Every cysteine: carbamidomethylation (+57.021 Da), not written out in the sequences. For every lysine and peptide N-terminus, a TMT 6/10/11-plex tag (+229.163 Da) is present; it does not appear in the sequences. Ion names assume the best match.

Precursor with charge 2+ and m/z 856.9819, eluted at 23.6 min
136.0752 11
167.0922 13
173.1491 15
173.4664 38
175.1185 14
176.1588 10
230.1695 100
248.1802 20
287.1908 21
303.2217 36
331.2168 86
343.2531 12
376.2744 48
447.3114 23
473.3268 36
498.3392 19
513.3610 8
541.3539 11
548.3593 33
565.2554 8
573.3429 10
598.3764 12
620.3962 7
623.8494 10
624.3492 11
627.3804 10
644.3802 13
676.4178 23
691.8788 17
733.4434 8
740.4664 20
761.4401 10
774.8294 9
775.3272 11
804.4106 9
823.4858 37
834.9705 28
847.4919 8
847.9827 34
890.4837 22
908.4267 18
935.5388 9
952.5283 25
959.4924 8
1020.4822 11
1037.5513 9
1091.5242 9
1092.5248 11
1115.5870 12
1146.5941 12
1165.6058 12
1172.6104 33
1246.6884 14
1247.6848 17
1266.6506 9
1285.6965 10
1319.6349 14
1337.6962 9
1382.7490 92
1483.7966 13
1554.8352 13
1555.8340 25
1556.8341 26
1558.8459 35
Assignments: {"y1": 376.2744, "y2": 447.3114, "y3": 548.3593, "y4": 676.4178, "y5": 823.4858, "y6": 952.5283, "y7": 1115.5870, "y8": 1172.6104, "y9": 1285.6965, "y10": 1382.7490, "y10²⁺": 691.8788, "b1": 331.2168, "b3": 541.3539, "b4": 598.3764, "b5": 761.4401, "b6": 890.4837, "b7": 1037.5513, "b8": 1165.6058, "b9": 1266.6506, "b10": 1337.6962, "a1": 303.2217, "a3": 513.3610, "a5": 733.4434, "precursor-H2O²⁺": 847.9827, "imm Y": 136.0752, "tag ion": 230.1695}
Plausible peptides: {"TPLGYEFQTAK": "confident, 99%"}
Calculated mass: 1711.9551 Da
Bonds covered: 10 of 10
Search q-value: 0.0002
Protein's organism: Chaetomium thermophilum
Measured neutral mass: 1711.949 Da
Order taken from the database: none

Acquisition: The sample was sourced from Thermochaetoides thermophila. Sample conditions: strain: CGMCC 3.17990; material: mycelium; medium: CCM medium; time: 3 days growth; temperature: 30, 50 and 55 °C mixed in one TMT set; fraction: 10. The protease used was trypsin. Setup: Q Exactive Plus, HCD.